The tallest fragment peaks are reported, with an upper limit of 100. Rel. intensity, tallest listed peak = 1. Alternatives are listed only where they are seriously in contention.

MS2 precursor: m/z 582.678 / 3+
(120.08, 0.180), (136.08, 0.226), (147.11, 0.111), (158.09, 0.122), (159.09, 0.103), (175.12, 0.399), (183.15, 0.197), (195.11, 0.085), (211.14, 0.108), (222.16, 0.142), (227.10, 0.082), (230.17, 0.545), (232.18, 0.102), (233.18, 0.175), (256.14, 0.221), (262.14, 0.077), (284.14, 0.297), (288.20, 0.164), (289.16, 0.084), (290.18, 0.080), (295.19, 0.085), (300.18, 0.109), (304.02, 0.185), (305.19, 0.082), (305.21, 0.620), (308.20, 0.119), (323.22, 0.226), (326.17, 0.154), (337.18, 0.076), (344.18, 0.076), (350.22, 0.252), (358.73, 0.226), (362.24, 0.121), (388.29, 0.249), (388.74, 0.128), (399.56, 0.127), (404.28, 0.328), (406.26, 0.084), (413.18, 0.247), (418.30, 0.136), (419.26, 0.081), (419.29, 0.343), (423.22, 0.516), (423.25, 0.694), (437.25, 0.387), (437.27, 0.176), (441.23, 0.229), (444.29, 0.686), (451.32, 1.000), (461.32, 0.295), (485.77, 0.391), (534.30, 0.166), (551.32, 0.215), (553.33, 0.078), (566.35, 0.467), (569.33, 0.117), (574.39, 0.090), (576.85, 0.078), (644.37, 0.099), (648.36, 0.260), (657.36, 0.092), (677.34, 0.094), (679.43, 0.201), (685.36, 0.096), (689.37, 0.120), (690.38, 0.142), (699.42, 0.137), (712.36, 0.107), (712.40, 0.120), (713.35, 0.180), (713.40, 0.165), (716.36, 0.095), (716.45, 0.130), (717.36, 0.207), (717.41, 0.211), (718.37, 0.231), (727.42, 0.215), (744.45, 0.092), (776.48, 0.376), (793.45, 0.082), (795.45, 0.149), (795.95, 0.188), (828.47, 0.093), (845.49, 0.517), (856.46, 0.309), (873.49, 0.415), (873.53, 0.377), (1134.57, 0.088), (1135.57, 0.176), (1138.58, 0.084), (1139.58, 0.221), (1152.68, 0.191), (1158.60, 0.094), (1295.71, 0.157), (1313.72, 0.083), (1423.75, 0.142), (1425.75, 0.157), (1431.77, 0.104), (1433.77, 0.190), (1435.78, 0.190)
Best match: [TMTpro]-RPWEPPLDK[TMTpro] (confidence 0.99)
Modifications: a TMTpro tag on the N-terminus and a TMTpro tag on K9; Molecular formula: C69[13C]14H130N16[15N]4O20; Explained intensity: 38%; Bonds covered: 7 of 8; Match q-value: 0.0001; Protein match: Cytochrome P450 family 8 subfamily B member 1 (Cyp8b1, G3V8J2); Location: 27-35; Residues the ladder does not order: P2-W3
Labelled peaks: 159.09 (imm(W)), 305.21 (whole tag), 308.20 (PPL internal), 326.17 (PLD internal), 388.74 (y(4)^2), 413.18 (PWE internal), 423.22 (PPLD internal), 437.25 (b(4)^2), 437.27 (y(5)^2), 451.32 (y(1)), 461.32 (b(1)), 485.77 (b(5)^2), 534.30 (b(6)^2), 566.35 (y(2)), 648.36 (b(8)^2), 679.43 (y(3)), 716.45 (a(3)), 727.42 (b(3)-17), 744.45 (b(3)), 776.48 (y(4)), 845.49 (a(4)), 856.46 (b(4)-17), 873.49 (b(4)), 873.53 (y(5)), 1295.71 (b(8))

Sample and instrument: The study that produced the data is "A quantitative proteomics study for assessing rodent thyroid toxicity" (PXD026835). The sample analysed here came from Rattus norvegicus. The proteins underwent trypsin digestion. The peptide ions were fragmented by HCD; the mass spectrometer was Q Exactive HF.